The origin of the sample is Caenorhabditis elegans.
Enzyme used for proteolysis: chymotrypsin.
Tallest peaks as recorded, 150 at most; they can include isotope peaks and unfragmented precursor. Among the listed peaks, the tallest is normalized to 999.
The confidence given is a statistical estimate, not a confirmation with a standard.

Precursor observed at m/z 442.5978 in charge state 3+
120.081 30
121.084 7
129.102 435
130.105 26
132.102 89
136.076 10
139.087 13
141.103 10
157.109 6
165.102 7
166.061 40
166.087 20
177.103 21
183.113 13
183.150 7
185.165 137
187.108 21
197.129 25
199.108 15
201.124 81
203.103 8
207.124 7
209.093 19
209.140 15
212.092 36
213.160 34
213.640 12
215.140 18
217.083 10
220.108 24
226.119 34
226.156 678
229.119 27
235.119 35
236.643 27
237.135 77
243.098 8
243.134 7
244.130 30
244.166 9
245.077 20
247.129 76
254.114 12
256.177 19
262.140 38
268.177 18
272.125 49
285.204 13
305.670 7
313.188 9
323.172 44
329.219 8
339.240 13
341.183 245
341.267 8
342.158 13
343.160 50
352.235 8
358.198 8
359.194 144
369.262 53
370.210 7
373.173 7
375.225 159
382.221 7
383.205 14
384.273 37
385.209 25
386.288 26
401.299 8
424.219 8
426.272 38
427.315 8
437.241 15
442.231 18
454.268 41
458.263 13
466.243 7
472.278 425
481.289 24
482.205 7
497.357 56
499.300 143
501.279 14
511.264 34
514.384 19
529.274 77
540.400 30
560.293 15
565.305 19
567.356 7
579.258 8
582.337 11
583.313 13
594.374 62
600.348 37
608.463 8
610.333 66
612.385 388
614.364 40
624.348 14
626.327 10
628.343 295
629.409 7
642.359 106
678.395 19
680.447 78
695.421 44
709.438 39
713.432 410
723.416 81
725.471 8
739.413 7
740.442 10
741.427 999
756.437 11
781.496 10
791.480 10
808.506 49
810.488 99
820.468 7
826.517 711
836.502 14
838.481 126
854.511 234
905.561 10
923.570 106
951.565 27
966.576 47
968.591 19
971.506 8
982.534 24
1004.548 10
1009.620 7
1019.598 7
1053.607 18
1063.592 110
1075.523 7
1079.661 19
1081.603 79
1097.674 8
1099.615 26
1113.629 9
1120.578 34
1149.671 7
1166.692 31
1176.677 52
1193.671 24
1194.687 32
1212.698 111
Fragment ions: y1 (132.102); y2 (247.129); y3 (375.225); y4 (472.278); y4^2 (236.643); y9 (1113.629); y10 (1212.698); b2 (213.160); b3 (369.262); b4 (497.357); b5 (612.385); b6 (741.427); b7 (854.511); b8 (951.565); b9 (1079.661); b10 (1194.687); y2-H2O (229.119); y3-NH3 (358.198); y4-H2O (454.268); y5-H2O (567.356); b3-NH3 (352.235); b5-H2O (594.374); b6-H2O (723.416); b7-H2O (836.502); b10-H2O (1176.677); a2 (185.165); a3 (341.267); a6 (713.432); a7 (826.517); a8 (923.570); a10 (1166.692); internal IPK (339.240); internal PKD (341.183); internal KDE (373.173); internal VRK (384.273); internal VRKD (499.300); internal RKDE (529.274)
Peptide call: IVRKDEIPKDL
Estimated confidence: very strong
Also possible: none
PTMs: none; Chemical formula: C59H104N16O18; Intensity explained: 54%; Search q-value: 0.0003; From protein: Elongation factor G, mitochondrial (gfm-1, Q9XV52)